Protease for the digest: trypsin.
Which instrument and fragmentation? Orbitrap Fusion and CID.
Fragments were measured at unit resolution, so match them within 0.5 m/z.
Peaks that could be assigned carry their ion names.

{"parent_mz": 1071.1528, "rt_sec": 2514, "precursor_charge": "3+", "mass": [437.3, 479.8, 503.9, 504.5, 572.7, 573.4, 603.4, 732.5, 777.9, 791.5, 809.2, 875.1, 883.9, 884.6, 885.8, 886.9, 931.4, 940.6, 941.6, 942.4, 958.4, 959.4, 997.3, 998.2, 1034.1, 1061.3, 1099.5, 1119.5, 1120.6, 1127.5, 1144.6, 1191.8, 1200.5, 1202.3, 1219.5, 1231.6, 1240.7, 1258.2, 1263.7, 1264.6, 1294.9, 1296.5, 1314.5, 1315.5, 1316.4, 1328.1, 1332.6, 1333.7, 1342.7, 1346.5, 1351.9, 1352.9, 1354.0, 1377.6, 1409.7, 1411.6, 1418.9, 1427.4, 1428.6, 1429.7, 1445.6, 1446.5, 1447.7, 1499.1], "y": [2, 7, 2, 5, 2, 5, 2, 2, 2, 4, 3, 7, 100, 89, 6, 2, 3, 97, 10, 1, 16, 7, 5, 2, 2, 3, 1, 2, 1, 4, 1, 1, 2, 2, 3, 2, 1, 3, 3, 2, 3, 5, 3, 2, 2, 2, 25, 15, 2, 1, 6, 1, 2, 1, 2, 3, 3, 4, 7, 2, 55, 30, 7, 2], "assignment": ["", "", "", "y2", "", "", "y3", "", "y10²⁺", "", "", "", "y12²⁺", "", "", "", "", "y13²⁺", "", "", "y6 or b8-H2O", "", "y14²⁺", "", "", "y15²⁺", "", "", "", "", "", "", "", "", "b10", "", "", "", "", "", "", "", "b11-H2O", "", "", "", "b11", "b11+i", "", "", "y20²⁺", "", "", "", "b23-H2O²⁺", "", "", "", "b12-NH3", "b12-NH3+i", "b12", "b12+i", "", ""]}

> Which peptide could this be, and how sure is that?
SQMYSTDYDQILPDC(cam)YSWPEEVQK(tmt)
Confidence: confident
Other contenders: none in contention

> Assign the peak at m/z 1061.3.
The m/z 1061.3 peak is y15²⁺, meaning the last 15 residues (QILPDCYSWPEEVQK), charge 2+.

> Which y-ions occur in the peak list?
y2, y3, y10, y12, y13, y14, y15 and y20.

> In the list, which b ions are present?
b10, b11 and b12.

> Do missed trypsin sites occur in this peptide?
There are none.